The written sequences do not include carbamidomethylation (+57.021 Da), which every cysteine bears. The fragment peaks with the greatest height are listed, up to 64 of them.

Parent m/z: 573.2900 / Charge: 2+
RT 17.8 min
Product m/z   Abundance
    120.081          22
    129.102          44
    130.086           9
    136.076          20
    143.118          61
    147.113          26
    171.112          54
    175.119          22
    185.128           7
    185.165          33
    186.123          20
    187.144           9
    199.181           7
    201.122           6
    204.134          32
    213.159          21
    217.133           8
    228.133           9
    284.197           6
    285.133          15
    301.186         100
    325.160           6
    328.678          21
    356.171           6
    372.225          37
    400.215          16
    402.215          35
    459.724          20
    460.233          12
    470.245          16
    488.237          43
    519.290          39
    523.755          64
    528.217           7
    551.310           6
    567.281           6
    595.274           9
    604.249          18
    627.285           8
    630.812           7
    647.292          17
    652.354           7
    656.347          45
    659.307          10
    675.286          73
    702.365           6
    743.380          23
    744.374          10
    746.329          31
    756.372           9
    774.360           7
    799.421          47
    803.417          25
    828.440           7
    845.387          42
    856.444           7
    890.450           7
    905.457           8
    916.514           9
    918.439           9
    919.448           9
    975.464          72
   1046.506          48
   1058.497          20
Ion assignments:
147.113	y1
204.134	y2
301.186	y3
372.225	y4
519.290	y5
656.347	y6
328.678	y6^2
803.417	y7
402.215	y7^2
918.439	y8
459.724	y8^2
975.464	y9
488.237	y9^2
1046.506	y10
523.755	y10^2
171.112	b2
228.133	b3
627.285	b6
774.360	b7
845.387	b8
129.102	y1-18
130.086	y1-17
186.123	y2-18
143.118	a2
285.133	internal FH
356.171	internal HFA
120.081	imm(F)
919.448	y8+i
Top hit: VAGN(deam)FHFAPGK (confidence 99%)
Monoisotopic mass: 1144.5665 Da
Matched intensity: 63%
From protein: Endoplasmic reticulum-Golgi intermediate compartment protein 3 (ERGIC3, Q9Y282)
Position in protein: 210-220
Precursor neutral mass: 1144.565 Da
Residues the ladder does not order: none

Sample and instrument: Sampled organism(s): Homo sapiens. Conditions of this sample: run type: fraction series; strain: HEK293; material: cells; fraction: 16. Proteolysis: trypsin. The experiment used HCD for fragmentation.